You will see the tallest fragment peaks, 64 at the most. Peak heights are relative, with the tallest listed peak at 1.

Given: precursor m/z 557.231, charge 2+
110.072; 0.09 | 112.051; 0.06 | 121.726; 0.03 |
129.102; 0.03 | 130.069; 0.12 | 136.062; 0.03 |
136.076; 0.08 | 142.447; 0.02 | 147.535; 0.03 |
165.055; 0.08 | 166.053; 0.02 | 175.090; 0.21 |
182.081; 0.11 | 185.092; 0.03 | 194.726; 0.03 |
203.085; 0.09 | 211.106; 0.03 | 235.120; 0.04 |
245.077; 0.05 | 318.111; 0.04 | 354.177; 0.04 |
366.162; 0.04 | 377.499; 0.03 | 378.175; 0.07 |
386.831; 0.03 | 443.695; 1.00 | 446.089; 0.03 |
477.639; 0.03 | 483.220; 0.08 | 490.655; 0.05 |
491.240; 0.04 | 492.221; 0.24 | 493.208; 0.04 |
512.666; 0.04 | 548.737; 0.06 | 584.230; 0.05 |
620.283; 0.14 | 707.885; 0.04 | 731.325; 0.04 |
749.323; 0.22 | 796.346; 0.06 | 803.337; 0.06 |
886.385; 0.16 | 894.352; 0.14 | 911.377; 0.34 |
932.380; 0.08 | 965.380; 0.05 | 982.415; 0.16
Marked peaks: y7 (911.377), a2 (175.090), y8 (982.415), y7-NH3 (894.352), y1 (182.081), b2 (203.085), b8 (932.380), immonium Y (136.076), b7 (803.337), y6 (796.346), y8-NH3 (965.380), b3 (318.111)
Match: MADENKNEY
Reliability: near certain
Next best: none found
Molecular formula: C45H68N12O19S | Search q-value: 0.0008 | Source protein: Formin-binding protein 1-like (FNBP1L, Q5T0N5) | Position in protein: 181-189 | Species: Homo sapiens | Order taken from the database: E4-N7

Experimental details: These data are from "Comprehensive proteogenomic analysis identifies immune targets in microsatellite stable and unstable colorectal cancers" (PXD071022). The sample derives from Homo sapiens. Recorded for this sample: material: primary tumor tissue (rectum); clinical group: rectum adenocarcinoma; extract: HLA class I peptides (W6/32 immunoprecipitation). Enzyme: none (no digestion step). Spectrometer: Orbitrap Ascend.